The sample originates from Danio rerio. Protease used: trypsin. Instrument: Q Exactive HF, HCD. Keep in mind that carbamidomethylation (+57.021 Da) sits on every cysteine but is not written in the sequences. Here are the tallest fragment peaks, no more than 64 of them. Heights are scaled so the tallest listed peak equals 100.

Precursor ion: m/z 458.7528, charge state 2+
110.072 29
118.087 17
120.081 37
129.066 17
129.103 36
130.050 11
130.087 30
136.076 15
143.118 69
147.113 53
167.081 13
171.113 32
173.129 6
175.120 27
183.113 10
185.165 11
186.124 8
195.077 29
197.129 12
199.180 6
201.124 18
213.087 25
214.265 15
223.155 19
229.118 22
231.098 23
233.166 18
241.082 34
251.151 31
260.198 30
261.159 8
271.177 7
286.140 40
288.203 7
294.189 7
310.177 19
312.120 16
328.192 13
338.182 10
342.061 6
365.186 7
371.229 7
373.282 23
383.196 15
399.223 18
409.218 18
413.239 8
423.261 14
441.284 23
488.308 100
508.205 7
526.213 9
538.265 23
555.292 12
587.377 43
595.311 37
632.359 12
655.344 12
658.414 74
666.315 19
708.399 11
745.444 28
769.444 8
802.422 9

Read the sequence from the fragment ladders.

Precursor m/z = 458.7528, charge = 2+, neutral mass = 915.491 Da.

With water plus a proton (19.018) as the starting point, the y ladder from the C-terminus reads:
y1 147.113: +128.095 = K
y2 260.198: +113.085 = L/I
y3 373.282: +113.084 = L/I
y4 488.308: +115.026 = D
y5 587.377: +99.069 = V
y6 658.414: +71.037 = A
Beyond the last y ion, up to the whole peptide (MH+): 258.08 = maybe E + E

The steps fix [258.08 Da]AVDLLK, where a mass stands for residues that they leave open. L = Leu or Ile.

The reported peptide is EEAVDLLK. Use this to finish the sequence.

258.08: EE, 258.085 by calculation
Its calculated mass is 915.491 Da, and the precursor gives 915.491.

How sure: almost certain
Ion assignments:
y1-18	129.103
y1-17	130.087
y1	147.113
a2	231.098
b2-18	241.082
y2	260.198
internal-AVD	286.140
y5^2+	294.189
b3-18	312.120
y3	373.282
internal-AVDL	399.223
y4	488.308
b5-18	526.213
y5	587.377
y6	658.414
y7-18	769.444